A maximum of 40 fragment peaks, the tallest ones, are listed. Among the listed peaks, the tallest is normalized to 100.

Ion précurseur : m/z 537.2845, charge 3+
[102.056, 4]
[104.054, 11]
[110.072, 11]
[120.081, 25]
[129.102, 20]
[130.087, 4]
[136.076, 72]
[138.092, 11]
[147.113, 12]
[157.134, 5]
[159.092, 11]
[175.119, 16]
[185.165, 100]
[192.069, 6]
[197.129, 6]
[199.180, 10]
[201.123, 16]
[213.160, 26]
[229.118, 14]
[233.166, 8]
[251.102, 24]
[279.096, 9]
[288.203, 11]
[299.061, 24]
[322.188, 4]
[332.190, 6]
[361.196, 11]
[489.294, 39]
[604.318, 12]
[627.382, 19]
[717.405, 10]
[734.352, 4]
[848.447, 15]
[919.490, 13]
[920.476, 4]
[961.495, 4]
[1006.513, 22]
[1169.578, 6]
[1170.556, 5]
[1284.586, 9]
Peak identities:
| m/z | ion |
|---|---|
| 104.054 | imm M |
| 129.102 | y1-H2O |
| 130.087 | y1-NH3 |
| 136.076 | imm Y |
| 147.113 | y1 |
| 159.092 | imm W |
| 185.165 | a2 |
| 201.123 | ID-CO internal |
| 213.160 | b2 |
| 229.118 | ID internal |
| 251.102 | YS internal |
| 279.096 | DY internal |
| 489.294 | y3 |
| 604.318 | y4 |
| 717.405 | y5 |
| 848.447 | y6 |
| 919.490 | y7 |
| 1169.578 | y9 |
Candidates, best first: {"VIIDYSAMIDWRK": "confident"}
Molecular formula: C74H116N18O20S | Calculated monoisotopic mass: 1608.8334 Da | Share of listed intensity explained: 65% | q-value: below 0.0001 | From protein: Uncharacterized HTH-type transcriptional regulator YugG (yugG, O05236) | Location: 48-60 | Taxon: Bacillus subtilis | Neutral mass: 1608.832 Da

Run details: The sample is from Bacillus subtilis subsp. subtilis str. 168. B. subtilis 168 cells crosslinked in cell with DSSO or untreated, lysed, native size-exclusion co-fractionation, trypsin digestion, C18 cleanup; label-free LC-MS/MS on Q Exactive HF with Ultimate 3000, 90 min gradient; MaxQuant peak lists. Protein digestion was performed with trypsin.